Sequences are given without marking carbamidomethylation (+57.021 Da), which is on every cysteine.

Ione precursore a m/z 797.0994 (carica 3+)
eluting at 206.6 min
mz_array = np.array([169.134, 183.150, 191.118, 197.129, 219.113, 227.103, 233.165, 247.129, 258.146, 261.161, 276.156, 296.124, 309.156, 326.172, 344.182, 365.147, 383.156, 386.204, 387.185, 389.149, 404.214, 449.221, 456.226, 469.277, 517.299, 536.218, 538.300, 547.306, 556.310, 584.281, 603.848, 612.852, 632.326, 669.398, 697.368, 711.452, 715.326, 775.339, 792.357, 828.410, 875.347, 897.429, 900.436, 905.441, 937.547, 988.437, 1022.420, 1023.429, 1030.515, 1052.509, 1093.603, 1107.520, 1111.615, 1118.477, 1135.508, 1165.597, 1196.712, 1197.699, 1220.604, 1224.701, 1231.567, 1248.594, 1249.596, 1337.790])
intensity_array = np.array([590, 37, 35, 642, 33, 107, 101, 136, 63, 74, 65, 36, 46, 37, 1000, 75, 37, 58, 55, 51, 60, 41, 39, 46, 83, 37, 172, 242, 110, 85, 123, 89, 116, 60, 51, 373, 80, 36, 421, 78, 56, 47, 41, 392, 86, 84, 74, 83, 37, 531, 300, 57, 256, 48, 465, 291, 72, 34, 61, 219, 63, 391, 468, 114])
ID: ASLGRILPESSILFLCDLQEK
Estimated confidence: 99%
Molecular formula: C106H177N27O33S
Matched intensity: 46%
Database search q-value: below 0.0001
Neutral mass: 2388.276 Da
Fragment assignments:
* 276.156 = y2
* 404.214 = y3
* 517.299 = y4
* 632.326 = y5
* 792.357 = y6
* 905.441 = y7
* 1052.509 = y8
* 1165.597 = y9
* 711.452 = b7
* 937.547 = b9
* 469.277 = b9 2+
* 1111.615 = b11
* 556.310 = b11 2+
* 1224.701 = b12
* 612.852 = b12 2+
* 1337.790 = b13
* 669.398 = b13 2+
* 258.146 = y2-H2O
* 386.204 = y3-H2O
* 387.185 = y3-NH3
* 1093.603 = b11-H2O
* 547.306 = b11-H2O 2+
* 603.848 = b12-H2O 2+
* 227.103 = int. PE
* 233.165 = int. LF-CO
* 261.161 = int. LF
* 389.149 = int. LCD
* 536.218 = int. FLCD

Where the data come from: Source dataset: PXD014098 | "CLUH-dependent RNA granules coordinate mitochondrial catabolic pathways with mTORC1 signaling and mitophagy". Sample from Mus musculus. Sample details: material: primary hepatocytes; genotype: liver-specific Cluh knockout. Digestion enzyme: trypsin. Acquisition details: instrument Q Exactive, fragmentation HCD.